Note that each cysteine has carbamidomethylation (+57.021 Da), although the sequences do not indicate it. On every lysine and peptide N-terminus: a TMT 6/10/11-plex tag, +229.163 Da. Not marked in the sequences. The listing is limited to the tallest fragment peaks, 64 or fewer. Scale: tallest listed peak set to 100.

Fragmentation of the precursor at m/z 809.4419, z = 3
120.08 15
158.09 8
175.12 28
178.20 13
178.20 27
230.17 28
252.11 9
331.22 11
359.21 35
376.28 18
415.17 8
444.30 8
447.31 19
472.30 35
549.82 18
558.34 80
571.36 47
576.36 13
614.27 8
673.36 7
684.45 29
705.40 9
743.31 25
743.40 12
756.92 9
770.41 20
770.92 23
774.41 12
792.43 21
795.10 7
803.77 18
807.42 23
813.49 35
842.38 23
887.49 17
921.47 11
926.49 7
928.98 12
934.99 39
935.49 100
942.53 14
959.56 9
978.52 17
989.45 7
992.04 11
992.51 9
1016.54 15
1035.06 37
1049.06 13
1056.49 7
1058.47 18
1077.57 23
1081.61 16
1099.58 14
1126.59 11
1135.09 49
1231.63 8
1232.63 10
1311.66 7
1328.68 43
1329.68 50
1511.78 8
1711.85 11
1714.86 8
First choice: EIVIEERPSQELTDLNGVR - 0.99
Modified residues: only the fixed ones; Theoretical neutral mass: 2425.3016 Da; Error: +1.0 ppm; Backbone bonds with an ion: 14 of 18; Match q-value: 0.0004; Protein: Methylthioribose-1-phosphate isomerase (Mri1, Q9CQT1); Protein positions: 294-312; Species: Mus musculus; Precursor neutral mass: 2425.304 Da
Fragment matches: y1-17 at 158.09; y1 at 175.12; cleaved tag at 230.17; a1 at 331.22; b1 at 359.21; a2 at 444.30; b2 at 472.30; b7(2+) at 549.82; y5 at 558.34; b3 at 571.36; y6 at 673.36; b4 at 684.45; b11(2+) at 770.41; b11(2+) iso1 at 770.92; y7 at 774.41; precursor-17(3+) at 803.77; y14(2+) at 807.42; b5 at 813.49; y8 at 887.49; b14-17(2+) at 926.49; b14(2+) at 934.99; b6 at 942.53; y9 at 1016.54; b7-17 at 1081.61; y11 at 1231.63; y11 iso1 at 1232.63; y12-17 at 1311.66; y12 at 1328.68; y12 iso1 at 1329.68

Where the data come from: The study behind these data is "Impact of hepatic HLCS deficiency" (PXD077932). The material is from Mus musculus. Recorded for this sample: run type: fraction series; material: liver; genotype: Hlcs floxed; time: 24 h fasted; tmt mix: eGFP-injected control and iCre-injected Hlcs liver knockout; fraction: 21. Digest: trypsin. Spectra were recorded on Orbitrap Fusion Lumos using HCD fragmentation.